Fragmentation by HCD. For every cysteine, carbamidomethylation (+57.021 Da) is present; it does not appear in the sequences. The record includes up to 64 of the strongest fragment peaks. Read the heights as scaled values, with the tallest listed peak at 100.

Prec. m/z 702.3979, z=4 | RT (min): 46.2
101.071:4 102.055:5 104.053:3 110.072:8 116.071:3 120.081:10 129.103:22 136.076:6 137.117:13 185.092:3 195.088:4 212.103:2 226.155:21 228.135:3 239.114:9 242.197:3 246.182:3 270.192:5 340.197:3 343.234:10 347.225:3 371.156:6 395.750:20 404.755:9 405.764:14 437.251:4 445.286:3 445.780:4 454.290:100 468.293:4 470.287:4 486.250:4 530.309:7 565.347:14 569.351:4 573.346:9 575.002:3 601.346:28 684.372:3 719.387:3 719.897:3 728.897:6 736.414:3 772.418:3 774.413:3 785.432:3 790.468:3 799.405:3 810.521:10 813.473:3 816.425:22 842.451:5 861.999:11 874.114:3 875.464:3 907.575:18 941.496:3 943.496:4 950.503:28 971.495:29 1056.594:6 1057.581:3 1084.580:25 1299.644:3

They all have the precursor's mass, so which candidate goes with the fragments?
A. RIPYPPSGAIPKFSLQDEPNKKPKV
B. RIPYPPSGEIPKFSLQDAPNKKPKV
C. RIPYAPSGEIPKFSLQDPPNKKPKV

It is C, RIPYAPSGEIPKFSLQDPPNKKPKV. In terms of matched b and y ions, the counts are 7 for A, 8 for B and 21 for C.

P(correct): 99%
Fragment assignments: 454.290: y8++, 971.495: b9, 601.346: b5, 950.503: b17++, 1084.580: b10, 226.155: internal-PK, 907.575: y8, 405.764: y7++, 565.347: internal-PPNKK, 861.999: y15++, 343.234: y3, 810.521: y7, 120.081: imm(F), 530.309: b4, 136.076: imm(Y), 371.156: internal-PSGE, 728.897: b13++, 270.192: b2, 102.055: imm(E), 842.451: b8, 101.071: imm(Q), 468.293: internal-PNKK, 437.251: b12+++, 486.250: b9++, 943.496: a9, 445.780: y8-NH3++, 785.432: b7, 772.418: b14++, 575.002: y15+++, 340.197: internal-PNK, 185.092: internal-PS, 242.197: a2, 941.496: b17-H2O++, 246.182: y2, 813.473: y14++, 719.897: b13-H2O++, 212.103: internal-PN